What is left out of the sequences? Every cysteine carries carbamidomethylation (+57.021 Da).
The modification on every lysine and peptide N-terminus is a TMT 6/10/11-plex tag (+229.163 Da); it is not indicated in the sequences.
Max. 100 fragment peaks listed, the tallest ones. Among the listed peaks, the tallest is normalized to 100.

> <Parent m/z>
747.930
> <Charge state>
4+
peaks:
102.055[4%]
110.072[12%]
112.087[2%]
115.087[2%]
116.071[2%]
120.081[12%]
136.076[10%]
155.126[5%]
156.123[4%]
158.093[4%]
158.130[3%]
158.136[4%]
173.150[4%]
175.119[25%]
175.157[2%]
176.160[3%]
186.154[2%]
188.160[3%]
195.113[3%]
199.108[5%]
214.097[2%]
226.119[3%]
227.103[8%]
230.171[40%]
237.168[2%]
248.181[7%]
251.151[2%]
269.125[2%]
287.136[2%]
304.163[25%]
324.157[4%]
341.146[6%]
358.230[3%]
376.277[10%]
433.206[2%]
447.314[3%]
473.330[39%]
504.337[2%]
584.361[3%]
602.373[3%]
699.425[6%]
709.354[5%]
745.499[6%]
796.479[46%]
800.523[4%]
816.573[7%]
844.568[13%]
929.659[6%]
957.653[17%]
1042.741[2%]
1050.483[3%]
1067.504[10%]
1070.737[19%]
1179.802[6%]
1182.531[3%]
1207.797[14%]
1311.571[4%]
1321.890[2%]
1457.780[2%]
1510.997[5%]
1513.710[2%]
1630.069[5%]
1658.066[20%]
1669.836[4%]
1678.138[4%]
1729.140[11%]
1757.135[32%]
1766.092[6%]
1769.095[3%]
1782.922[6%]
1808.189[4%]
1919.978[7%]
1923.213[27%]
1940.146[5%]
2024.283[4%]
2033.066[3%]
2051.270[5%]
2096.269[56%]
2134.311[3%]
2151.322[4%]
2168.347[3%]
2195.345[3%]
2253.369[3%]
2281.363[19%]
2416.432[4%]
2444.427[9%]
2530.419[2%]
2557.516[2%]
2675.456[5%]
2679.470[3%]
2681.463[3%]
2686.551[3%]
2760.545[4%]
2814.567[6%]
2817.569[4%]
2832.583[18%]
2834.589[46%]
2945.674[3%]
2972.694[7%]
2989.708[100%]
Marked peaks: 230.171 [cleaved tag], 304.163 [y2], 175.119 [y1], 1070.737 [b6], 957.653 [b5], 1207.797 [b7], 844.568 [b4], 110.072 [immonium H], 136.076 [immonium Y], 1067.504 [y8], 816.573 [a4], 929.659 [a5], 1179.802 [a7], 745.499 [b3], 709.354 [y5], 102.055 [immonium E], 158.093 [y1-NH3], 1678.138 [b9], 2151.322 [b13], 1311.571 [y10], 1050.483 [y8-NH3], 1182.531 [y9], 1042.741 [a6], 112.087 [immonium R-NH3], 287.136 [y2-NH3], 433.206 [y3]
Putative peptide: GTKVILHLKEDQTEYLEER
ID confidence: 0.99
Could also be: nothing close
Modifications: only the fixed ones; Chemical formula: C125[13C]12H225N30[15N]3O40; Monoisotopic mass: 2987.6900 Da; Bonds covered: 13 of 18; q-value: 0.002; Stretches of unproven order: G1-K3, L8-K9, Q12-T13, Y15-L16

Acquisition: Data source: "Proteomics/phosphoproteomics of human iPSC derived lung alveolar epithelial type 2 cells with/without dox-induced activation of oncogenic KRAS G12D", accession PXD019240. The sample originates from Homo sapiens. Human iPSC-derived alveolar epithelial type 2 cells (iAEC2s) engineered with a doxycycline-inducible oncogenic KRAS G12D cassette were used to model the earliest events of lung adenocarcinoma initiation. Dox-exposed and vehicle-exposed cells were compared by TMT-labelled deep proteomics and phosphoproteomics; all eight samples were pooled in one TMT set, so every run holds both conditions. Sample conditions: strain: iPSC line with NKX2-1 GFP and SFTPC tdTomato reporters; material: iPSC-derived alveolar epithelial type 2 cells; genotype: doxycycline-inducible KRAS G12D in AAVS1; extract: whole proteome; tmt mix: doxycycline vs vehicle. The digesting enzyme was trypsin. The data come from Q Exactive HF-X. Charge deconvolution was applied to those fragments whose charge was readable.